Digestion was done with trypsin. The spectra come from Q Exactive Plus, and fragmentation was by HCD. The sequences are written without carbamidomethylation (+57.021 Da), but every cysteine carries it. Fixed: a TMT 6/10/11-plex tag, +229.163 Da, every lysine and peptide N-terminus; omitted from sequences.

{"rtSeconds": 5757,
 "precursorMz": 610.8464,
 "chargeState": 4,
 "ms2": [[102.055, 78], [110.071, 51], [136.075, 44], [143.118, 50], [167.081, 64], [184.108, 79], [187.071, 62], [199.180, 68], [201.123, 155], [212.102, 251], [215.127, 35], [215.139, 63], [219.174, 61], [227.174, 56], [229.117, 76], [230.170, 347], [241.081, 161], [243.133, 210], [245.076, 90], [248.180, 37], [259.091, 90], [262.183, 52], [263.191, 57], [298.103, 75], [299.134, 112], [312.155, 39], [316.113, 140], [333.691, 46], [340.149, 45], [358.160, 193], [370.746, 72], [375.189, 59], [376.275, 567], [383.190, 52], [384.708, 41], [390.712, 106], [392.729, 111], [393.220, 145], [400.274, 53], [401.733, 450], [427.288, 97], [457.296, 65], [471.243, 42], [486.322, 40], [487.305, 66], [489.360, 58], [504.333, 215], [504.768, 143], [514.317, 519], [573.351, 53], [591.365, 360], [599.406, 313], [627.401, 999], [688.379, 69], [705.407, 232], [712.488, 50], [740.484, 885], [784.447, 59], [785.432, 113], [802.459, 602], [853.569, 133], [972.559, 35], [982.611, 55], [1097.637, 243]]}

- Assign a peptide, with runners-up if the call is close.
  GLGGILLEDIEEGLPNSQK
Est. probability: 0.99

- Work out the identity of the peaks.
  b5: 627.401
b6: 740.484
y5: 802.459
y1: 376.275
b4: 514.317
y5(2+): 401.733
y3: 591.365
whole tag: 230.170
a5: 599.406
internal PN: 212.102
b9: 1097.637
y4: 705.407
y2: 504.333
internal LE: 243.133
internal LED: 358.160
internal EE-H2O: 241.081
internal DI-CO: 201.123
y5-NH3(2+): 393.220
internal EEG: 316.113
b7: 853.569
y5-NH3: 785.432
internal PNS: 299.134
y5-H2O(2+): 392.729
internal EE: 259.091
internal ED: 245.076
internal PN-CO: 184.108
immonium E: 102.055
internal DI: 229.117
internal EEG-H2O: 298.103
y4-NH3: 688.379
internal IL-CO: 199.180
y2-NH3: 487.305
b3: 457.296
internal LE-CO: 215.139
internal EG: 187.071
y5-H2O: 784.447
internal IL: 227.174
b8: 982.611
b2: 400.274
y3-H2O: 573.351
a6: 712.488
internal LED-H2O: 340.149
internal LLED: 471.243
y2-H2O: 486.322
y7: 972.559

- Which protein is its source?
  General transcription factor IIE subunit 2 (Gtf2e2, Q9D902), residues 163 to 181.

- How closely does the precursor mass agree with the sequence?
  By calculation the m/z is 610.8479, which means an error of -2.5 ppm.

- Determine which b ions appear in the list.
  b2, b3, b4, b5, b6, b7, b8 and b9.